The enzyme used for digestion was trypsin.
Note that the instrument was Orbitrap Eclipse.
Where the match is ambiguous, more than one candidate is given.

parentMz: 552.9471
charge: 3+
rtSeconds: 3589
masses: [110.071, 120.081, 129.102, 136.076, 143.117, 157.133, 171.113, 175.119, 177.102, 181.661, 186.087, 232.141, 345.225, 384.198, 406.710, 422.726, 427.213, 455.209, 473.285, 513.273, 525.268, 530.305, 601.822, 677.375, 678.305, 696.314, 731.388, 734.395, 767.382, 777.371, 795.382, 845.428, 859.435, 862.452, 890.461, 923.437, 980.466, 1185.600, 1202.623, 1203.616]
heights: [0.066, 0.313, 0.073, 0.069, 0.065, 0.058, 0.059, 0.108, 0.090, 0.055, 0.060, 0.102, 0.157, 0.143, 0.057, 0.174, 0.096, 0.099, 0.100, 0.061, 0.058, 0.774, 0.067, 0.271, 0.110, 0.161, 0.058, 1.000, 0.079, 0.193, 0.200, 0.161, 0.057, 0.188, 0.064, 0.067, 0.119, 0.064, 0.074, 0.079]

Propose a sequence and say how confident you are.
VAM[+15.9949]HPGSVQGFGQLGR, high

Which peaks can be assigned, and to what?
| m/z | ion |
|---|---|
| 110.071 | imm. H |
| 120.081 | imm. F |
| 143.117 | a2 |
| 171.113 | b2 |
| 175.119 | y1 |
| 186.087 | QG internal |
| 232.141 | y2 |
| 345.225 | y3 |
| 427.213 | a4 |
| 455.209 | b4 |
| 473.285 | y4 |
| 513.273 | y5-NH3 |
| 530.305 | y5 |
| 601.822 | y12²⁺ |
| 677.375 | y6 |
| 678.305 | b7-H2O |
| 696.314 | b7 |
| 731.388 | b8-CH4SO |
| 734.395 | y7 |
| 777.371 | b8-H2O |
| 795.382 | b8 |
| 845.428 | y8-NH3 |
| 862.452 | y8 |
| 923.437 | b9 |
| 980.466 | b10 |
| 1185.600 | y12-NH3 |
| 1202.623 | y12 |
| 1203.616 | y12 M+1 |

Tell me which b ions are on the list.
b2, b4, b7, b8, b9 and b10.